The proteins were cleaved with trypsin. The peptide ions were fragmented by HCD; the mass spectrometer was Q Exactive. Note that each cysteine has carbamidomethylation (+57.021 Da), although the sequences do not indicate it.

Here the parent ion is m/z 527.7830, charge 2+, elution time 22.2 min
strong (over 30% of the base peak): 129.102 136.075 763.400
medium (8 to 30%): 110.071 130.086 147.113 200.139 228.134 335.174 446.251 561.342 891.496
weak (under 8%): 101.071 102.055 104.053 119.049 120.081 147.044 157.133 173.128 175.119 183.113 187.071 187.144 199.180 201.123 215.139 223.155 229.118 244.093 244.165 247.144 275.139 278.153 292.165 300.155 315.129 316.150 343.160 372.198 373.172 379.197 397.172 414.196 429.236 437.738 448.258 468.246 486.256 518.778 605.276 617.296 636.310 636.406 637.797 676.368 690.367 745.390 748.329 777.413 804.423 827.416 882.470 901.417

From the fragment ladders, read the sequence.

The neutral mass of the precursor (m/z 527.7830, 2+) is 1053.551 Da.

y series, C-terminal residue first, counted from water plus a proton (19.018):
y1 147.113: +128.095 = K
y2 278.153: +131.040 = M
y3 335.174: +57.021 = G
y4 448.258: +113.084 = L/I
y5 561.342: +113.084 = L/I
y6 676.368: +115.026 = D
y7 763.400: +87.032 = S
y8 891.496: +128.096 = K
The last y ion falls 163.06 short of MH+, which corresponds to Y

b series, read from the N-terminus, starting from a proton (1.007):
b2 292.165: +291.158 = perhaps K + Y (order unknown)
b3 379.197: +87.032 = S
b(n) 777.413: +398.216 = residues not identified by this step
Gap from the last b ion to MH+ - H2O: 259.14 = perhaps K + M (order unknown)

Match: YKSDLIGMK, calculated mass 1053.553 Da. The steps do not tell L from I, so the letters chosen there are not shown by the ladders.

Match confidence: high, 99%
Peak identities: 104.05 -> M immonium, 129.10 -> y1-18, 130.09 -> y1-17, 136.08 -> Y immonium, 147.11 -> y1, 201.12 -> int(DL-28), 229.12 -> int(DL), 275.14 -> b2-17, 278.15 -> y2, 292.17 -> b2, 316.15 -> int(SDL), 335.17 -> y3, 379.20 -> b3, 429.24 -> int(SDLI), 437.74 -> y8-17(2+), 446.25 -> y8(2+), 448.26 -> y4, 518.78 -> precursor-18(2+), 561.34 -> y5, 676.37 -> y6, 745.39 -> y7-18, 763.40 -> y7, 777.41 -> b7, 891.50 -> y8